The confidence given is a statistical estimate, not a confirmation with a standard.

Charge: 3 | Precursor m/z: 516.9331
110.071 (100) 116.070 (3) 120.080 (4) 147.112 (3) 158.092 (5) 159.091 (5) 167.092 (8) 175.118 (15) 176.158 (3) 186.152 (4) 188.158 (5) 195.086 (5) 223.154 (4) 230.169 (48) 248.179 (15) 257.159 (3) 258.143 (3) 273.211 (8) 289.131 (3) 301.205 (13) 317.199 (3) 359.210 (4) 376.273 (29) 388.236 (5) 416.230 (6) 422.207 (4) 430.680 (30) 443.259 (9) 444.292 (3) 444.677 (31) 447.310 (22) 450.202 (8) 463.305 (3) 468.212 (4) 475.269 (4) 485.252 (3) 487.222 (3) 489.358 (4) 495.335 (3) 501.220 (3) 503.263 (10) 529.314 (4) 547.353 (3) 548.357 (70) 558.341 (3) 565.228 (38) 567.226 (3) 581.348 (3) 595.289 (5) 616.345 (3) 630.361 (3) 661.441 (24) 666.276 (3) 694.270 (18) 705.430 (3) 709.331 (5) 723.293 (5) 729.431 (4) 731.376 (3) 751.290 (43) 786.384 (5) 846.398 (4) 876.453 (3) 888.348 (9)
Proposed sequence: (tmt)-AC(mmts)DEGHITAK(tmt)
Confidence: 0.99
Modified residues: a TMT 6/10/11-plex tag on the N-terminus, methylthio (MMTS) blocking on C2 and a TMT 6/10/11-plex tag on K10
Theoretical neutral mass: 1547.7842 Da
Mass error: -4.3 ppm
Intensity explained: 69%
Backbone bonds with an ion: 9 of 9
Source protein: Isovaleryl-CoA dehydrogenase, mitochondrial (Ivd, P12007)
Residues: 347-356
Protein's organism: Rattus norvegicus
Precursor neutral mass: 1547.777 Da
Order taken from the database: none
Peak labels: 376.273 [y1 +K(tmt)]; 447.310 [y2 +A]; 548.357 [y3 +T]; 661.441 [y4 +I]; 301.205 [b1 +(tmt)-A]; 450.202 [b2 +C(mmts)]; 565.228 [b3 +D]; 694.270 [b4 +E]; 751.290 [b5 +G]; 888.348 [b6 +H]; 444.677 [b6++]; 501.220 [b7++ +I]; 273.211 [a1]; 422.207 [a2]; 666.276 [a4]; 723.293 [a5]; 167.092 [internal-GH-CO]; 195.086 [internal-GH]; 110.071 [H immonium]; 230.169 [cleaved tag]

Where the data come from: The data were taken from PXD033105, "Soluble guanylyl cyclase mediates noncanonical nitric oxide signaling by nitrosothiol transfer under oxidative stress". The study's record names Mus musculus and Rattus norvegicus. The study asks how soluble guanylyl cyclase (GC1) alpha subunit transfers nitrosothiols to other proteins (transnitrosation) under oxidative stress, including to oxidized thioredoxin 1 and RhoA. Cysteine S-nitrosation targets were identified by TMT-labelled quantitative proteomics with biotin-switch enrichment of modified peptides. Digestion protease: trypsin. The instrument was Q Exactive HF.